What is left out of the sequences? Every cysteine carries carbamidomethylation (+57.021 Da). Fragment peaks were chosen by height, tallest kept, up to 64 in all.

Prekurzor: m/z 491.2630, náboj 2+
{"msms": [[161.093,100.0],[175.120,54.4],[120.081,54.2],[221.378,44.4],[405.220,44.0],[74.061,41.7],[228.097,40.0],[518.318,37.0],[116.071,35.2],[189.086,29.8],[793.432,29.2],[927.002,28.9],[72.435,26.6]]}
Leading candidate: TSGAFLMVR, probability 0.99
Chemical formula: C43H72N12O12S; Mass error: +0.1 ppm; Intensity explained: 76%; Backbone bonds with an ion: 4 of 8; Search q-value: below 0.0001; Source protein: Phosphate acetyltransferase (pta, A0A0H2ZPD3); Residues: 148-156; Taxon: Streptococcus pneumoniae; Measured neutral mass: 980.511 Da; Residues the ladder does not order: T1-S2, G3-F5, M7-V8
Peak identities: 74.061 -> a1+, 120.081 -> immonium F, 161.093 -> a2+, 175.120 -> y1+, 189.086 -> b2+, 228.097 -> b3-H2O+, 405.220 -> y3+, 518.318 -> y4+, 793.432 -> y7+

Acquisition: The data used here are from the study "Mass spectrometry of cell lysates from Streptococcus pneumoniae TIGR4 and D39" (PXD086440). The study covers Streptococcus pneumoniae TIGR4 and Streptococcus pneumoniae D39. Recorded for this sample: strain: D39; genotype: wild type; material: cell lysate; extract: size-exclusion fractions 4-5, >10 kDa, SDS-PAGE band. Protein cleavage by trypsin. MS/MS acquired on Q Exactive HF.